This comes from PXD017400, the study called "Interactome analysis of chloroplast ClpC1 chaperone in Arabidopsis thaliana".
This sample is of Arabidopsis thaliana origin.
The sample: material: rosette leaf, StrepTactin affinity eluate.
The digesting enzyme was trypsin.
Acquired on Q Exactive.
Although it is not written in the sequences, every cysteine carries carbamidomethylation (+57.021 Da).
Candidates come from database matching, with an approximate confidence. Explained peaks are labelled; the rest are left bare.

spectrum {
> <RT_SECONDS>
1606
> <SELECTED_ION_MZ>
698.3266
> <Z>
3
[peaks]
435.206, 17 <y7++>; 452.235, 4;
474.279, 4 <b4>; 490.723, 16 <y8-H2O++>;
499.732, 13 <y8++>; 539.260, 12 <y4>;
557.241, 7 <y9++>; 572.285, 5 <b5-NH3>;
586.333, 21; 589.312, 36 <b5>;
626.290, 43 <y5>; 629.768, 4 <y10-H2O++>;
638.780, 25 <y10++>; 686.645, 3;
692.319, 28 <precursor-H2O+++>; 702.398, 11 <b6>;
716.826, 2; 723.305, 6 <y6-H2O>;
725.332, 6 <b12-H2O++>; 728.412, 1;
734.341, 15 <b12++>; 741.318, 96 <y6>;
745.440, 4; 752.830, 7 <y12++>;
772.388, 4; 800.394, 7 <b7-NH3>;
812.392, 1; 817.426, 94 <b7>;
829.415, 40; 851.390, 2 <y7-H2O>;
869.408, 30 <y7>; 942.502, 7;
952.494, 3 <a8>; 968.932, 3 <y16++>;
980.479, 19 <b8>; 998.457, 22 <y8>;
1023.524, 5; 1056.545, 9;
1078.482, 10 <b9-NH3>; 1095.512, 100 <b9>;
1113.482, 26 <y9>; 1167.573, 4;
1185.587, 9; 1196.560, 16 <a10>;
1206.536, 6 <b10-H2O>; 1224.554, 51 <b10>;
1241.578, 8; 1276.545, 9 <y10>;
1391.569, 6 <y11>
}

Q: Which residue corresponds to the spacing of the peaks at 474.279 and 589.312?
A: The gap equals 115.033 and corresponds to aspartate (D), which has a residue mass of 115.027.

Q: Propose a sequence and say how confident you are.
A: RIGFDLDYDEKDSSYNR (high)

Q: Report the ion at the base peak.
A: m/z 1095.512 is due to b9, that is, the first 9 residues (RIGFDLDYD), charge 1+.